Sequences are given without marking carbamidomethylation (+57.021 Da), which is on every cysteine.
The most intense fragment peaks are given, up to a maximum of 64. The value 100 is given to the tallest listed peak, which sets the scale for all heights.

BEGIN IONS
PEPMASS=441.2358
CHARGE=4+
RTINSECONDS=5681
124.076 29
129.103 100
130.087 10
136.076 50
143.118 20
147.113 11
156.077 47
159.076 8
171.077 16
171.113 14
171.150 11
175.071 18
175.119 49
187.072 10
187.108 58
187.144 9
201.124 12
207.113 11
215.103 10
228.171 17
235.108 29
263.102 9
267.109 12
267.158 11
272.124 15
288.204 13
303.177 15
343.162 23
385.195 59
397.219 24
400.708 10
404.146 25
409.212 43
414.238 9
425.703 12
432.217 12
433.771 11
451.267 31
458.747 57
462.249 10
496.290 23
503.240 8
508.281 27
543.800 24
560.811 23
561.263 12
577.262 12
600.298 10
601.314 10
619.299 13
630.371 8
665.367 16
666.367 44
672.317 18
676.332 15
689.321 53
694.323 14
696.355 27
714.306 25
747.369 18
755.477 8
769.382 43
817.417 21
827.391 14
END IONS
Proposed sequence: VKGEFDAVVKQEEQR (confidence 99%)
Mods: none | Calculated monoisotopic mass: 1760.9057 Da | Mass error: +4.7 ppm | Explained intensity: 27% | Precursor neutral mass: 1760.914 Da | Residues the ladder does not order: V1-K2, G3-E4
Assigned peaks: y1 = 175.119; b2 = 228.171; y2 = 303.177; y6++ = 409.212; b4 = 414.238; y3 = 432.217; y7++ = 458.747; y8++ = 508.281; y9++ = 543.800; y4 = 561.263; y10++ = 601.314; b6 = 676.332; y5 = 689.321; b7 = 747.369; y6 = 817.417

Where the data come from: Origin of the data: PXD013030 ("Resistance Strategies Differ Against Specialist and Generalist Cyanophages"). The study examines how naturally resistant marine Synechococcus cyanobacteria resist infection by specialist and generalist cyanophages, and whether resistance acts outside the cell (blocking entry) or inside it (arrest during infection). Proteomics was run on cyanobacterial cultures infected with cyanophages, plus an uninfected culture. Sample conditions: organism: Synechococcus; treatment: cyanophage infection. Enzyme used for proteolysis: trypsin. Which instrument and fragmentation? Q Exactive and HCD.